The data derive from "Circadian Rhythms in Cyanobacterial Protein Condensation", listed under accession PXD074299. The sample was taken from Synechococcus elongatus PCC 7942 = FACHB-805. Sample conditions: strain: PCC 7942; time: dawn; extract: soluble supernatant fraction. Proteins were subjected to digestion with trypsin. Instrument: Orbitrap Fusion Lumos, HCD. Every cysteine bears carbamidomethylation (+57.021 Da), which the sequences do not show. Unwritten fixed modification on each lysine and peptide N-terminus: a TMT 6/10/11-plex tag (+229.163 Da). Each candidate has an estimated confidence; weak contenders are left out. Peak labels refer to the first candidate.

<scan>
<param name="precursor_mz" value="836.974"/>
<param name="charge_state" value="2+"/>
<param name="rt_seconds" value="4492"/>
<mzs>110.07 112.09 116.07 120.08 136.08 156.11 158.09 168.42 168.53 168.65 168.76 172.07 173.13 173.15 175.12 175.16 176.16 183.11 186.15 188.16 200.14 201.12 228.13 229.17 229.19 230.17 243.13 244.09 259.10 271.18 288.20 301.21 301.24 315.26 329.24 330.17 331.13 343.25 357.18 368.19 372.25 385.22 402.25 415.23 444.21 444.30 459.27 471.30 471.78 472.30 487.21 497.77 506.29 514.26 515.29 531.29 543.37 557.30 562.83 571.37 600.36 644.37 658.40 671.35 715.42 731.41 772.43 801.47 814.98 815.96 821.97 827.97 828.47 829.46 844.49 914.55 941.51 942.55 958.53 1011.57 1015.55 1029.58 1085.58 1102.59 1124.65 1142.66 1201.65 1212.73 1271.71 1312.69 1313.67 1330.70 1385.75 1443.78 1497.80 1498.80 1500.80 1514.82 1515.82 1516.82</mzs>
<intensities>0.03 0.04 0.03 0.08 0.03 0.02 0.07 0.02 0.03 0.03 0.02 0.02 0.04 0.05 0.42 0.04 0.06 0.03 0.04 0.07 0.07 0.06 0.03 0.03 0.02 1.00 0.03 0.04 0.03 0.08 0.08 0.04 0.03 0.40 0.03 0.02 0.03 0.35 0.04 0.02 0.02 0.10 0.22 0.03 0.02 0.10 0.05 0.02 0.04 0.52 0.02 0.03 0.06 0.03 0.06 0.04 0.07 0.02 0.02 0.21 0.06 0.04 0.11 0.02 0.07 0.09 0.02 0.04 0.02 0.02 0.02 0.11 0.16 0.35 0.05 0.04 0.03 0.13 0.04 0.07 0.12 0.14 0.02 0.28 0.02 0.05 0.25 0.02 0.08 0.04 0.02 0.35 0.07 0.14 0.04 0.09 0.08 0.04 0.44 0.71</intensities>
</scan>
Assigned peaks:
* 175.12 = y1
* 288.20 = y2
* 402.25 = y3
* 531.29 = y4
* 644.37 = y5
* 731.41 = y6
* 844.49 = y7
* 958.53 = y8
* 1015.55 = y9
* 1102.59 = y10
* 1201.65 = y11
* 1330.70 = y12
* 343.25 = b1
* 472.30 = b2
* 571.37 = b3
* 658.40 = b4
* 715.42 = b5
* 829.46 = b6
* 942.55 = b7
* 1029.58 = b8
* 1142.66 = b9
* 1271.71 = b10
* 1385.75 = b11
* 158.09 = y1-NH3
* 271.18 = y2-NH3
* 385.22 = y3-NH3
* 514.26 = y4-NH3
* 941.51 = y8-NH3
* 1312.69 = y12-H2O
* 1313.67 = y12-NH3
* 1011.57 = b8-H2O
* 1124.65 = b9-H2O
* 315.26 = a1
* 444.30 = a2
* 543.37 = a3
* 801.47 = a6
* 914.55 = a7
* 827.97 = precursor-H2O++
* 828.47 = precursor-NH3++
* 172.07 = int(GN)
* 173.13 = int(IS-CO)
* 183.11 = int(IS-H2O)
* 200.14 = int(NI-CO)
* 201.12 = int(IS)
* 228.13 = int(NI)
* 243.13 = int(LE)
* 244.09 = int(EN)
* 259.10 = int(SGN)
* 330.17 = int(SLE)
* 357.18 = int(LEN)
* 444.21 = int(SLEN)
* 112.09 = immonium R-NH3
* 230.17 = tag ion
Possible identities:
1) IEVSGNISLENIR	confident
Mods: only the fixed ones
Bonds covered: 12 of 12
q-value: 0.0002
Protein: Probable nicotinate-nucleotide pyrophosphorylase [carboxylating] (Synpcc7942_0951, Q31PN8)
Residues: 241-253
Measured neutral mass: 1671.933 Da